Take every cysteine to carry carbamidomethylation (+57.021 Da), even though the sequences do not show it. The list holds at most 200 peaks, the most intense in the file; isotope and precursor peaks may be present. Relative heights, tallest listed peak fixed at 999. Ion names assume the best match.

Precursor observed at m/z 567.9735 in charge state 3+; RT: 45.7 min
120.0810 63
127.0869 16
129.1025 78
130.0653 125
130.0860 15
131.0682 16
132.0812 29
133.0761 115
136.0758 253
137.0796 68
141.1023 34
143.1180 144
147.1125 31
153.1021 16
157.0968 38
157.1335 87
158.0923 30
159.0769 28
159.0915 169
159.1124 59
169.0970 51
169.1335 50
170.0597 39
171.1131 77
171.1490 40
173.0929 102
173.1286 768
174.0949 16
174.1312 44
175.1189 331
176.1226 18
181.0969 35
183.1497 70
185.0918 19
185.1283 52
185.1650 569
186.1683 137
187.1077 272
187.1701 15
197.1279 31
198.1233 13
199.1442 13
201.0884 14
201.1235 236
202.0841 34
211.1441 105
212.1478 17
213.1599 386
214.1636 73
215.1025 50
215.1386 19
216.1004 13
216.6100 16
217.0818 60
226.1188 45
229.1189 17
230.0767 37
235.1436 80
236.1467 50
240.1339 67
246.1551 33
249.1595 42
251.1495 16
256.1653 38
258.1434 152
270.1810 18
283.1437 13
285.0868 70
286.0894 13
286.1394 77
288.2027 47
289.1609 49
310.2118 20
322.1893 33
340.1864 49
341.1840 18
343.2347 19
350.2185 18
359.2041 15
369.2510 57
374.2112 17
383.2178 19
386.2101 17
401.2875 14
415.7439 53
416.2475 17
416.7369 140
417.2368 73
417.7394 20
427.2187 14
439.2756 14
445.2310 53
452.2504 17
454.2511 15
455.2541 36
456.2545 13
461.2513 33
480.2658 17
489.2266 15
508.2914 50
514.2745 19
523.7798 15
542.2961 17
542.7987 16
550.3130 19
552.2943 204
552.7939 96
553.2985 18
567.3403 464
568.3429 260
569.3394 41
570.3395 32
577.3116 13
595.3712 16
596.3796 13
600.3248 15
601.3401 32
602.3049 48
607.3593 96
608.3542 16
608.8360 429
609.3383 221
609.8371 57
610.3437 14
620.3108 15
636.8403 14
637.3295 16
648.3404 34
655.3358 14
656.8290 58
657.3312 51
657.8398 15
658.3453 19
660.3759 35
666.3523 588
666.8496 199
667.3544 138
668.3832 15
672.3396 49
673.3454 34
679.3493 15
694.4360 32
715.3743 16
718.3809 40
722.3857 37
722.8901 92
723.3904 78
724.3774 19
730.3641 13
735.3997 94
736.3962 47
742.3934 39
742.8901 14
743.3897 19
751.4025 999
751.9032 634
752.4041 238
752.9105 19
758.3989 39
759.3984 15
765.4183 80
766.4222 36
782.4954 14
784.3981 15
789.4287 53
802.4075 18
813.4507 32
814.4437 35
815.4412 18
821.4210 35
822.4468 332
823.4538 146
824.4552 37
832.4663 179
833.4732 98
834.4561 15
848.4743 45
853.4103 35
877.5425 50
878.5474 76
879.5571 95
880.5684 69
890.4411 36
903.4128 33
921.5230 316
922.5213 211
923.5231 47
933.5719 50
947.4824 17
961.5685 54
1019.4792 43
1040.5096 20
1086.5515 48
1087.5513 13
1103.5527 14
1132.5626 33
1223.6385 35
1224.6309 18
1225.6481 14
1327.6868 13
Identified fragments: [(175.12, "y1+"), (288.20, "y2+"), (401.29, "y3+"), (415.74, "y7++"), (480.27, "y8++"), (523.78, "y9++"), (552.29, "y10++"), (608.84, "y11++"), (666.35, "y12++"), (722.89, "y13++"), (751.40, "y14++"), (201.12, "b2+"), (258.14, "b3+"), (158.09, "y1-NH3+"), (813.45, "y7-NH3+"), (1086.55, "y10-NH3+"), (600.32, "y11-NH3++"), (742.39, "y14-H2O++"), (240.13, "b3-H2O+"), (173.13, "a2+"), (286.14, "int. GLD"), (456.25, "int. GREI"), (174.13, "a2+ isotope"), (176.12, "y1+ isotope"), (416.25, "y7++ isotope"), (552.79, "y10++ isotope"), (553.30, "y10++ 2nd isotope"), (666.85, "y12++ isotope"), (667.35, "y12++ 2nd isotope"), (723.39, "y13++ isotope"), (742.89, "y14-H2O++ isotope"), (743.39, "y14-H2O++ 2nd isotope"), (751.90, "y14++ isotope"), (752.40, "y14++ 2nd isotope"), (752.91, "y14++ 3rd isotope"), (1087.55, "y10-NH3+ isotope")]
Interpretation: SLGLDIGSESGREILR
Certainty: firm, 99%
Intensity explained: 38%; Backbone bonds with an ion: 11 of 15; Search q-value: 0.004; From protein: Fatty acid-CoA racemase (FRAAL3537, Q0RJY0)
Another precursor seems to contribute: LVVGVGTGYLR, charge 2, m/z 567.34; its peaks: b2+ 213.16, b4+ 369.25, y4+ 508.29, y5+ 609.34, y8+ 822.45

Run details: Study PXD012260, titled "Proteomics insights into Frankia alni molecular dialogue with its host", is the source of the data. Material from Frankia alni ACN14a was analysed. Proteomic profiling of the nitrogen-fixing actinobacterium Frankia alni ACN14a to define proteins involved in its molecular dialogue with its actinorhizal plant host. Recorded for this sample: strain: ACN14a. Proteins were subjected to digestion with trypsin. Measurements were performed with Q Exactive as the instrument.